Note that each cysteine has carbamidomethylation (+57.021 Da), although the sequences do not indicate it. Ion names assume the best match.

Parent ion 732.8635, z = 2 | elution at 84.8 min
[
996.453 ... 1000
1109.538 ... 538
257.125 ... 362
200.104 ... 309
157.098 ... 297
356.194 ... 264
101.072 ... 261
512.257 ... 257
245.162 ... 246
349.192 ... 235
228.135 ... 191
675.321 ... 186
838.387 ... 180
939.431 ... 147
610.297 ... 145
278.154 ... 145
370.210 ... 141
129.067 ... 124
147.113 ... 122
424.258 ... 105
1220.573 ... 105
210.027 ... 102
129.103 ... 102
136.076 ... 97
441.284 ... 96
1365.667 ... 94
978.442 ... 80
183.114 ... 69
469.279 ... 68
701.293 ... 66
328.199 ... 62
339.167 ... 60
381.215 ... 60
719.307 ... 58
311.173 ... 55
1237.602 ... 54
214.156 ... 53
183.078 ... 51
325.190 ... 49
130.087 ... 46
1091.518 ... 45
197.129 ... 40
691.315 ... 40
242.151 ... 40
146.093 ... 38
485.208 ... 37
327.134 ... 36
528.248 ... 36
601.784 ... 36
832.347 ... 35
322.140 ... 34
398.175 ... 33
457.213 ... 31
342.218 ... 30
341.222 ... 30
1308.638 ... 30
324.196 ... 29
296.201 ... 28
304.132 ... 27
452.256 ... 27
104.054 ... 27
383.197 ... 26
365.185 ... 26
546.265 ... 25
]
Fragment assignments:
y(1) 147.113
y(2) 278.154
y(3) 349.192
y(4) 512.257
y(5) 675.321
y(6) 838.387
y(7) 939.431
y(8) 996.453
y(9) 1109.538
y(10) 1237.602
y(11) 1308.638
y(12) 1365.667
b(2) 157.098
b(3) 228.135
b(4) 356.194
b(5) 469.279
y(1)-NH3 130.087
y(8)-H2O 978.442
y(9)-H2O 1091.518
y(9)-H2O++ 546.265
y(10)-NH3 1220.573
y(10)-H2O++ 610.297
b(4)-NH3 339.167
b(5)-NH3 452.256
a(2) 129.103
a(4) 328.199
a(5) 441.284
internal GA 129.067
internal AQ 200.104
internal QL-CO 214.156
internal QL 242.151
internal GAQ 257.125
internal GTY-H2O 304.132
internal GTY 322.140
internal YY 327.134
internal GAQL 370.210
internal YYA 398.175
internal GTYY 485.208
Imm-Q 101.072
Imm-M 104.054
Imm-Y 136.076
Assignment: VGAQLGTYYYAMK 99%
Modifications: none; Formula: C68H101N15O19S; Intensity explained: 83%; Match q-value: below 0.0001; Neutral mass: 1463.712 Da

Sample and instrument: Digest: trypsin. The instrument was Q Exactive.